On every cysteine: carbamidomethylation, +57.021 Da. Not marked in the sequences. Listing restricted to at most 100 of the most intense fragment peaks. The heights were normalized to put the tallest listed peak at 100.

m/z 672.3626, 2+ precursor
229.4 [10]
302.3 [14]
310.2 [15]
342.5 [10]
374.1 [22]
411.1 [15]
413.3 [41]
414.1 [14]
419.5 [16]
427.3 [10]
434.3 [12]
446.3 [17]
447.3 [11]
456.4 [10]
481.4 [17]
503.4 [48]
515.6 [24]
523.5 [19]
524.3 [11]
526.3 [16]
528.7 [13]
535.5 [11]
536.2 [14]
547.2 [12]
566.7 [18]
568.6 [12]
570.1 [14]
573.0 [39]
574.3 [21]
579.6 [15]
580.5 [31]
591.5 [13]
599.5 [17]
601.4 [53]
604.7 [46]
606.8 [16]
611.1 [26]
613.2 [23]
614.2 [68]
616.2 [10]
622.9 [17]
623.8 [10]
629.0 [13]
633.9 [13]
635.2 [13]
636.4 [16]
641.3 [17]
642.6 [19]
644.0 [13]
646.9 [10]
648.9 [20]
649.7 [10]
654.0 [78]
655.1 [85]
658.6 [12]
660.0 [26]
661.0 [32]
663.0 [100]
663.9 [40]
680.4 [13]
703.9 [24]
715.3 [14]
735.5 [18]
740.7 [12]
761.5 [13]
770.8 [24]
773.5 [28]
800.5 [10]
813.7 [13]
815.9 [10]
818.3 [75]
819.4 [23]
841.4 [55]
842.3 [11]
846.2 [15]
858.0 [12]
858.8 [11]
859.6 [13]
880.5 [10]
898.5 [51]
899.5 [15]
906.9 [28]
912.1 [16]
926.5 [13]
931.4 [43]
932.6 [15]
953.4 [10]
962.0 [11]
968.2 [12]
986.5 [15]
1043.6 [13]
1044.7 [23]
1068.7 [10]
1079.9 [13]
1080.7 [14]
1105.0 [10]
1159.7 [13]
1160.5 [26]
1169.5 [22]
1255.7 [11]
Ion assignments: 446.3 = y(4), 503.4 = y(5), 574.3 = y(6), 818.3 = y(8), 931.4 = y(9), 1044.7 = y(10), 1159.7 = y(11), 580.5 = y(11)^2+, 413.3 = b(4), 526.3 = b(5), 641.3 = b(6), 841.4 = b(8), 898.5 = b(9), 1169.5 = b(12), 880.5 = b(9)-H2O, 1080.7 = b(11)-H2O, 663.0 = precursor-H2O^2+, 414.1 = b(4) 13C, 819.4 = y(8) 13C, 842.3 = b(8) 13C, 899.5 = b(9) 13C, 932.6 = y(9) 13C
Candidate peptides:
- AIDLLDEAGSLAR, 99%
Mods: none | Elemental formula: C57H98N16O21 | Monoisotopic mass: 1342.7092 Da | Precursor error: +1.0 ppm | Matched intensity: 31% | Cleavages seen: 9 of 12 | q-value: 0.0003 | Source protein: Clp R domain-containing protein (KP509_30G013400, A0A8T2QZU7) | Location: 526-538 | Residues whose order the peaks leave open: A1-I2, S10-A12

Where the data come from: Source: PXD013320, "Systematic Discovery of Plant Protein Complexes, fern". Sample from Ceratopteris richardii. Digestion of the proteins employed trypsin. Data were collected on Orbitrap Fusion. The fragment scans are low resolution (about ±0.5 m/z).